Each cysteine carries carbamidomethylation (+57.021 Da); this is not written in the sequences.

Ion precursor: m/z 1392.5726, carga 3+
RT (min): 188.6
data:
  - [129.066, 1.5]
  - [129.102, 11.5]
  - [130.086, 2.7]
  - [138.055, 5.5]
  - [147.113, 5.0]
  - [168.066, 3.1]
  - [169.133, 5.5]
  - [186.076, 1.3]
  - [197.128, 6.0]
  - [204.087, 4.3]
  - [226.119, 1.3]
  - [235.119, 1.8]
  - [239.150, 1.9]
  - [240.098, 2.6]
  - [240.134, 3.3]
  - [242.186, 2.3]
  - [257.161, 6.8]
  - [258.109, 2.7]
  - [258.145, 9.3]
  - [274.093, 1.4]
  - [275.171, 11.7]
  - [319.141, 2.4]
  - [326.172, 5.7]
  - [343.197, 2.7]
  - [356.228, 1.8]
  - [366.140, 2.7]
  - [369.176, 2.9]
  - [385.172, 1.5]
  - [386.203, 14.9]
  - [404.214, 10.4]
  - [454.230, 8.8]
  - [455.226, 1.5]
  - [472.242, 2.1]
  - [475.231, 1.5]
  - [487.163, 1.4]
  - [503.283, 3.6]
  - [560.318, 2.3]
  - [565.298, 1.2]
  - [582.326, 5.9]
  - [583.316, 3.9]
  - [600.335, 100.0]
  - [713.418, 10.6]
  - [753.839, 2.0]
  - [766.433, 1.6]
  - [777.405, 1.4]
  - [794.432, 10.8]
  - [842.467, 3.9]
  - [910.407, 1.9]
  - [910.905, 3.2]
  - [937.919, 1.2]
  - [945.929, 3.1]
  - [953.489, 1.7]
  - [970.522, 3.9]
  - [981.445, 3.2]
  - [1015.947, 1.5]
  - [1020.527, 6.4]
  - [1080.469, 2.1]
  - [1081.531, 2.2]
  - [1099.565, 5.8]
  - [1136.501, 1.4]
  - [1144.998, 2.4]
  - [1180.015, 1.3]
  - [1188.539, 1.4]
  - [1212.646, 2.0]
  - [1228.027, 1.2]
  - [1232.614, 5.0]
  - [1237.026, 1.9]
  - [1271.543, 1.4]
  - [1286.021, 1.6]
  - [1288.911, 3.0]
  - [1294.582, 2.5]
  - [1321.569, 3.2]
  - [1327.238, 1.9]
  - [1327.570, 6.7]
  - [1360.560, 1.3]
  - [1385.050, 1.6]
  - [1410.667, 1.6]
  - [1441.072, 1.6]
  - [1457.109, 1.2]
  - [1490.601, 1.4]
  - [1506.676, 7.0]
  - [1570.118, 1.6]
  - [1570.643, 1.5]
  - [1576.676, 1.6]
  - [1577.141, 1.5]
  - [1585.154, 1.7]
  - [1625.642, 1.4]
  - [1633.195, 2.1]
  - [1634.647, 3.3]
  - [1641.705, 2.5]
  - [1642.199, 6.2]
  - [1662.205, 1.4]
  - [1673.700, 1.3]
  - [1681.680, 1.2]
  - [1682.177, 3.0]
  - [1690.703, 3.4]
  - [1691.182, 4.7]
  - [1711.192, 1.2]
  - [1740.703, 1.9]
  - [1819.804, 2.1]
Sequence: LKNGFPHPEPDCNPSEAAS[Phospho]EES[Phospho]NS[Phospho]EIEQEIPVEQK
Probability: 0.95
Modified residues: phosphorylation on S19, phosphorylation on S22 and phosphorylation on S24
Molecular formula: C166H258N45O73P3S
Precursor error: +4.0 ppm
Cleavages seen: 20 of 34
Protein: Nucleolar RNA helicase 2 (DDX21, Q9NR30)
Residues: 150-184
Taxon: Homo sapiens
Order not shown by the fragments: L1-K2, G4-F5, P6-H7, P8-E9, P10-D11, C12-N13, P14-E16, S19-E25
Interpreted peaks: 147.113 [y1], 275.171 [y2], 404.214 [y3], 503.283 [y4], 600.335 [y5], 713.418 [y6], 842.467 [y7], 970.522 [y8], 1099.565 [y9], 1212.646 [y10], 242.186 [b2], 356.228 [b3], 560.318 [b5], 794.432 [b7], 1020.527 [b9], 1232.614 [b11], 1506.676 [b13], 753.839 [b13(2+)], 1819.804 [b16], 910.407 [b16(2+)], 945.929 [b17(2+)], 981.445 [b18(2+)], 129.102 [y1-H2O], 130.086 [y1-NH3], 257.161 [y2-H2O], 258.145 [y2-NH3], 386.203 [y3-H2O], 582.326 [y5-H2O], 953.489 [y8-NH3], 910.905 [y15-H3PO4(2+)], 1711.192 [y29-H3PO4(2+)], 777.405 [b7-NH3], 1015.947 [b19-H3PO4(2+)], 1080.469 [b20-H3PO4(2+)], 1144.998 [b21-H3PO4(2+)], 766.433 [a7], 169.133 [int(PV-CO)], 197.128 [int(PV)], 235.119 [int(PH)], 240.098 [int(EQ-H2O)], 258.109 [int(EQ)], 319.141 [int(NGF)], 326.172 [int(PVE)], 385.172 [int(PSEA)], 454.230 [int(PVEQ)], 487.163 [int(PDCN)]

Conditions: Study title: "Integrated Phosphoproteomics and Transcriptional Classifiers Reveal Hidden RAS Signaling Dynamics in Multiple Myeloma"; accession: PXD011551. This one is from Homo sapiens. Recorded for this sample: health: multiple myeloma; strain: AMO-1; extract: phosphopeptide enrichment (Fe3+-IMAC). Cleavage enzyme: trypsin. Note that the data were acquired on Q Exactive Plus with HCD fragmentation.